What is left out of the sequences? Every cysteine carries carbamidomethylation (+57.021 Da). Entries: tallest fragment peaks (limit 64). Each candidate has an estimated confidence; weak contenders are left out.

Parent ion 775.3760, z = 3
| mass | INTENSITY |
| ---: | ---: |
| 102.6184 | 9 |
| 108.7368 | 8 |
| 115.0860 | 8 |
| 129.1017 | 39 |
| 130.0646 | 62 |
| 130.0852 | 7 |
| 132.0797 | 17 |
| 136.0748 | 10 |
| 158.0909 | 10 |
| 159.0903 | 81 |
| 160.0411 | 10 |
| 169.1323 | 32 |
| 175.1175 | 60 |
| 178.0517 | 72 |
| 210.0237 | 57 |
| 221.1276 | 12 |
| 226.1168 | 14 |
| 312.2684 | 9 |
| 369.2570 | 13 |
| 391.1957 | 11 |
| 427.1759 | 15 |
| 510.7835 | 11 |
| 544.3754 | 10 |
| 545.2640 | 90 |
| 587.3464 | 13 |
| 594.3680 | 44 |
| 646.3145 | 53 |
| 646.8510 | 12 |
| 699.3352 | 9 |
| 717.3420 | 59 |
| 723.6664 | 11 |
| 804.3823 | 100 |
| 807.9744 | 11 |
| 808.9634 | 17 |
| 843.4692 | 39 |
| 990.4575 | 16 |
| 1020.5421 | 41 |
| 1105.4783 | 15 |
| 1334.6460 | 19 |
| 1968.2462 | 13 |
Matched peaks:
175.1175	y1
391.1957	y3
545.2640	y5
646.3145	y6
717.3420	y7
804.3823	y8
990.4575	y9
1105.4783	y10
369.2570	b3
594.3680	b5
1020.5421	b9
510.7835	b9^2
1334.6460	b13
158.0909	y1-NH3
699.3352	y7-H2O
226.1168	internal PQ
427.1759	internal PVDD
159.0903	imm. W
Leading candidate: VLRPQPVDDAGADWSATPGTDR, near certain, 99%
Modifications: none; Mass error: -5.6 ppm; Bond coverage: 11 of 21; From protein: Aldehyde dehydrogenase (SCO4912, Q9EWV0); Taxon: Streptomyces coelicolor; Neutral mass: 2323.106 Da; Order not fixed by the main ion series: V1-R3, P4-Q5, P6-D9, A10-A12, P18-G19, T20-D21

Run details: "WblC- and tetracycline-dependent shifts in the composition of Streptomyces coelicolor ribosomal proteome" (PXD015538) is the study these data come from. The sample derives from Streptomyces coelicolor A3(2). Conditions of this sample: strain: A3(2); material: 70S ribosome fraction; genotype: wild type; treatment: untreated. Peptides were produced with trypsin as the protease. These are HCD spectra acquired on Q Exactive.